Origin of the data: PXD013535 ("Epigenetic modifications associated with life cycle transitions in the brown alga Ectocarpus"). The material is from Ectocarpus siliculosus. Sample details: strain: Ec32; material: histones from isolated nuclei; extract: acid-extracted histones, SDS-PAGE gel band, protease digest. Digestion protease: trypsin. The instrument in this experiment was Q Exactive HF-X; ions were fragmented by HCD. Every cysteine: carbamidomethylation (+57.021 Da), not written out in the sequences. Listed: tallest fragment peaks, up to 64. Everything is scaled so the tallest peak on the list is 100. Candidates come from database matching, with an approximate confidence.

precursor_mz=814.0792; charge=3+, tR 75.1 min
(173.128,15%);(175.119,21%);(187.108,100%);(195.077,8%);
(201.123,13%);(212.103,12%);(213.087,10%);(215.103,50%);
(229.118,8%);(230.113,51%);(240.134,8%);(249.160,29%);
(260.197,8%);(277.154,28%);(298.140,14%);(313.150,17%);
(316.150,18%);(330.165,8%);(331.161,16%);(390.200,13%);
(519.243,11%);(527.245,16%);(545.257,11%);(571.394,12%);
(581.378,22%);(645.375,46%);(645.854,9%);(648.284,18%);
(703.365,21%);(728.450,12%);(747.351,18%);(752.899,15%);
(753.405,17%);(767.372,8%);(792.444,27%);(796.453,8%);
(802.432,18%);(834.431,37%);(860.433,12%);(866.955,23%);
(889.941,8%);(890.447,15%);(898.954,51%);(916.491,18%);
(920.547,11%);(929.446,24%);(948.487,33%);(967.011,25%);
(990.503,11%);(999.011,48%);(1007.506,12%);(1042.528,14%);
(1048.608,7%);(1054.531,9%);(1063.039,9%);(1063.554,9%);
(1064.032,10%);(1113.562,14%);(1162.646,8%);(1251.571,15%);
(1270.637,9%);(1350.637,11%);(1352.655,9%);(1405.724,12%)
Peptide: DVTQTVEYVDQNQKFPM(ox)LLR
Match probability: 99%
Formula: C107H170N28O35S
Monoisotopic mass: 2439.2104 Da
Precursor mass error: +2.2 ppm
Cleavages seen: 13 of 19
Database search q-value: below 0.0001
Species: Ectocarpus siliculosus
Precursor neutral mass: 2439.216 Da
Order not fixed by the main ion series: D1-V2, N12-K14, P16-L19
What each peak is:
| m/z | ion |
|---|---|
| 175.119 | y1 |
| 645.375 | y5 |
| 792.444 | y6 |
| 1162.646 | y9 |
| 645.854 | y10++ |
| 1405.724 | y11 |
| 703.365 | y11++ |
| 752.899 | y12++ |
| 834.431 | y13++ |
| 898.954 | y14++ |
| 948.487 | y15++ |
| 999.011 | y16++ |
| 1063.039 | y17++ |
| 1113.562 | y18++ |
| 215.103 | b2 |
| 316.150 | b3 |
| 545.257 | b5 |
| 581.378 | y5-CH4SO |
| 728.450 | y6-CH4SO |
| 802.432 | y13-CH4SO++ |
| 866.955 | y14-CH4SO++ |
| 889.941 | y14-H2O++ |
| 890.447 | y14-NH3++ |
| 916.491 | y15-CH4SO++ |
| 967.011 | y16-CH4SO++ |
| 990.503 | y16-NH3++ |
| 1054.531 | y17-NH3++ |
| 298.140 | b3-H2O |
| 527.245 | b5-H2O |
| 187.108 | a2 |
| 173.128 | internal VT-CO |
| 201.123 | internal VT |
| 212.103 | internal TQ-H2O |
| 229.118 | internal VE |
| 230.113 | internal TQ |
| 313.150 | internal TQT-H2O |
| 330.165 | internal TVE |
| 331.161 | internal TQT |
| 753.405 | y12++ 13C |